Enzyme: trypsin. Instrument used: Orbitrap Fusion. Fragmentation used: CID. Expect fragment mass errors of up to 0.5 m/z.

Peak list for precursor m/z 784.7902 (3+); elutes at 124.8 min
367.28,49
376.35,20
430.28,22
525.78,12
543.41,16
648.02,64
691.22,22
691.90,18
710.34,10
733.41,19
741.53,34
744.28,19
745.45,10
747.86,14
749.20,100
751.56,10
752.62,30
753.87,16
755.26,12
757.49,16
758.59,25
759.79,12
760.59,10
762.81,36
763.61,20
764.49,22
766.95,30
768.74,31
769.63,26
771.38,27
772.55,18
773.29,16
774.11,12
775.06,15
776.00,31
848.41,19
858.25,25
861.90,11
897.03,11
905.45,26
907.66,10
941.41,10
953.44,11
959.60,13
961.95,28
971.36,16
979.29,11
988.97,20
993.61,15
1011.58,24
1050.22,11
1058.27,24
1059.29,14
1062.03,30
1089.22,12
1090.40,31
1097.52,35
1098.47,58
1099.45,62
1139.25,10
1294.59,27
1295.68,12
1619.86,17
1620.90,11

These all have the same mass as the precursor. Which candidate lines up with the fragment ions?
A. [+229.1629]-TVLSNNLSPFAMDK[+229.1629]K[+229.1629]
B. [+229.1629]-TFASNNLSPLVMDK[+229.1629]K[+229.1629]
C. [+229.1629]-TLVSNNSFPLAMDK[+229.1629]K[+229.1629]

A ([+229.1629]-TVLSNNLSPFAMDK[+229.1629]K[+229.1629]). b and y ions matched: 23 for A, 9 for B and 16 for C.

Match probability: 0.99
Ion assignments:
m/z 367.28: y2(2+)
m/z 376.35: y1
m/z 430.28: b2
m/z 525.78: y5(2+)
m/z 648.02: y7(2+)
m/z 691.22: y8(2+)
m/z 733.41: y2
m/z 744.28: b5
m/z 745.45: b5+i
m/z 747.86: y9(2+)
m/z 752.62: b12(2+)
m/z 848.41: y3
m/z 858.25: b6
m/z 861.90: y11(2+)
m/z 905.45: y12(2+)
m/z 961.95: y13(2+)
m/z 971.36: b7
m/z 979.29: y4
m/z 988.97: b14(2+)
m/z 1011.58: y14(2+)
m/z 1058.27: b8
m/z 1059.29: b8+i
m/z 1294.59: y7
m/z 1295.68: y7+i
m/z 1619.86: b13
m/z 1620.90: b13+i